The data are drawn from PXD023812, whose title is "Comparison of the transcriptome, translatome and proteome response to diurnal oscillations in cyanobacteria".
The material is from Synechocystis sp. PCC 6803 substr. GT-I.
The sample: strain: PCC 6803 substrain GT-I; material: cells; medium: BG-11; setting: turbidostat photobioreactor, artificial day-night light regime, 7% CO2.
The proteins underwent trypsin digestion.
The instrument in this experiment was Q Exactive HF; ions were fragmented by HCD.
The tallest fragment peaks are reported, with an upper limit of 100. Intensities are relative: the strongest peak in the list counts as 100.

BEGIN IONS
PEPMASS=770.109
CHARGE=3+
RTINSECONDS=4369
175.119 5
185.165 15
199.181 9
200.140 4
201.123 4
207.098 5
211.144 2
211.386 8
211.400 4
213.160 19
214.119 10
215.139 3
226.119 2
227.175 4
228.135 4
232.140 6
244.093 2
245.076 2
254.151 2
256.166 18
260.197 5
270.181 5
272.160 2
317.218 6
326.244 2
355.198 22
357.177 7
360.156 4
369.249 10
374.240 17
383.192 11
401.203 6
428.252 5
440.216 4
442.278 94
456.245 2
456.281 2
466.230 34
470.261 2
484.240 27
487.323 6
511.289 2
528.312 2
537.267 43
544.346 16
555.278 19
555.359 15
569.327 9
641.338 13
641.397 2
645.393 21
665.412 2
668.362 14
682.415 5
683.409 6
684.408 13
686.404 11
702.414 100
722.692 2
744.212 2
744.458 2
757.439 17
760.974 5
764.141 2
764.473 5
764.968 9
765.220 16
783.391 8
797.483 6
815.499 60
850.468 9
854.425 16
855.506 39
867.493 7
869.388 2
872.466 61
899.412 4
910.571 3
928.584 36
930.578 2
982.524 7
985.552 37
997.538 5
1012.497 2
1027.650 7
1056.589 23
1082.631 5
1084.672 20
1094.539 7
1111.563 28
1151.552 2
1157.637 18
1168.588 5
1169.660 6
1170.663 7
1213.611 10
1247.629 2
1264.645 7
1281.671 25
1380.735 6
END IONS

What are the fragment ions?
260.197 y2 +LK, 317.218 y3 +G, 374.240 y4 +G, 487.323 y5 +I, 544.346 y6 +G, 645.393 y7 +T, 702.414 y8 +G, 815.499 y9 +I, 928.584 y10 +L, 1027.650 y11 +V, 1084.672 y12 +G, 213.160 b2 +LV, 326.244 b3 +I, 569.327 b5 +NE, 682.415 b6 +L, 867.493 b8 +NA, 982.524 b9 +D, 1111.563 b10 +E, 1281.671 b12 +IG, 1380.735 b13 +V, 684.408 y8-H2O, 797.483 y9-H2O, 910.571 y10-H2O, 456.281 y10-NH3++, 850.468 b8-NH3, 1094.539 b10-NH3, 1264.645 b12-NH3, 185.165 a2, 228.135 int. GIG, 254.151 int. IGT-H2O, 270.181 int. IGV, 272.160 int. IGT, 357.177 int. INE, 456.245 int. VINE, 470.261 int. INEL

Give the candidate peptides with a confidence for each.
#1 LVINELNADEIGVLIGTGIGGLK - 99%

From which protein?
3-oxoacyl-[acyl-carrier-protein] synthase 2 (fabF, P73283), residues 94 to 116.

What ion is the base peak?
What appears at m/z 702.414 is y8, namely the last 8 residues (GTGIGGLK), charge 1+.

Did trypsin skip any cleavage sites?
None present.